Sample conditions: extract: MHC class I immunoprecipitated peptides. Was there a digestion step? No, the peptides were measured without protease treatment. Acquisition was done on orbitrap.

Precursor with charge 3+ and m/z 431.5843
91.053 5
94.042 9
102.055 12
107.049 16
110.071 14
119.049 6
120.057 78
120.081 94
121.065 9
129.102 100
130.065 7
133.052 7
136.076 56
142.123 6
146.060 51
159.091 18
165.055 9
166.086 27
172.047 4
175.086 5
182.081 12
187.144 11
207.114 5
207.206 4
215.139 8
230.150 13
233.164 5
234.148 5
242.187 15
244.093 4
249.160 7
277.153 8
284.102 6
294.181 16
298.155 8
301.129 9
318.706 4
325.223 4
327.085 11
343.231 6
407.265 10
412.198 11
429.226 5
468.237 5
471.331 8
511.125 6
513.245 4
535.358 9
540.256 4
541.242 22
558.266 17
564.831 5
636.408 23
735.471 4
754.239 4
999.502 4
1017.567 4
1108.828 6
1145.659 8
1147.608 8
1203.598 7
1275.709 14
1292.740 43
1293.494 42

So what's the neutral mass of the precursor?
The expression (m/z − 1.00728) × 3 evaluates to 1291.731 Da.

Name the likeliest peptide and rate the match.
KWNEVTKLKF
Est. probability: 0.99

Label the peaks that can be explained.
120.081 [imm F], 1292.740 [p+], 166.086 [y1+], 636.408 [y5+], 541.242 [b4-NH3+], 159.091 [imm W], 558.266 [b4+], 294.181 [y2+], 102.055 [imm E], 412.198 [b3-NH3+], 407.265 [y3+], 535.358 [y4+], 277.153 [y2-NH3+], 471.331 [int(TKLK)], 1147.608 [y9-NH3+], 298.155 [b2-NH3+], 343.231 [int(TKL)], 429.226 [b3+], 325.223 [int(TKL-H2O)], 540.256 [b4-H2O+], 735.471 [y6+], 318.706 [y5++]